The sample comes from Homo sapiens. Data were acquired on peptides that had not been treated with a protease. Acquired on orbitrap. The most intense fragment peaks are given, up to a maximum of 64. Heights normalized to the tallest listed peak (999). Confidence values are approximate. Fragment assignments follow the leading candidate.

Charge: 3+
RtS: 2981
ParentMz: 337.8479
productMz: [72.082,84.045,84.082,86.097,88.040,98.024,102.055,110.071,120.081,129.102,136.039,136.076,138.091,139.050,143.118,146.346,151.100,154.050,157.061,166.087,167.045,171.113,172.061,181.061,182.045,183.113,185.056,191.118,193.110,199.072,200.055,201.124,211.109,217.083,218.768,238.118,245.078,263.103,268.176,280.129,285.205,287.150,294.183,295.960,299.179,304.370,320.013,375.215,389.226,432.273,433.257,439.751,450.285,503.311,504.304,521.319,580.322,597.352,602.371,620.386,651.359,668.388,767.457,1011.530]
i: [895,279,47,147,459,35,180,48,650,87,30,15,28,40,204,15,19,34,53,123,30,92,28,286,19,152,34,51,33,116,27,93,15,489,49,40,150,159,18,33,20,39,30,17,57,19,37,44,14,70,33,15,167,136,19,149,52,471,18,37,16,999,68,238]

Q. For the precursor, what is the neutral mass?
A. (m/z − 1.00728) × 3 = 1010.522 Da.

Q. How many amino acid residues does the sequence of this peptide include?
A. Residues: 8.

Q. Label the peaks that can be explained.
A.
m/z 166.09: y1 +F
m/z 294.18: y2 +K
m/z 450.29: y3 +R
m/z 597.35: y4 +F
m/z 299.18: y4^2
m/z 668.39: y5 +A
m/z 767.46: y6 +V
m/z 245.08: b2 +DE
m/z 432.27: y3-H2O
m/z 433.26: y3-NH3
m/z 580.32: y4-NH3
m/z 651.36: y5-NH3
m/z 439.75: y7-H2O^2
m/z 88.04: a1
m/z 217.08: a2
m/z 1011.53: parent
m/z 143.12: int(VA-CO)
m/z 171.11: int(VA)
m/z 285.21: int(RK)
m/z 375.22: int(AFR)
m/z 503.31: int(AFRK)
m/z 72.08: immonium V
m/z 84.05: immonium E-H2O
m/z 84.08: immonium K-NH3
m/z 102.06: immonium E
m/z 120.08: immonium F

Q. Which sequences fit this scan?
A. DEVAFRKF
Match probability: 99%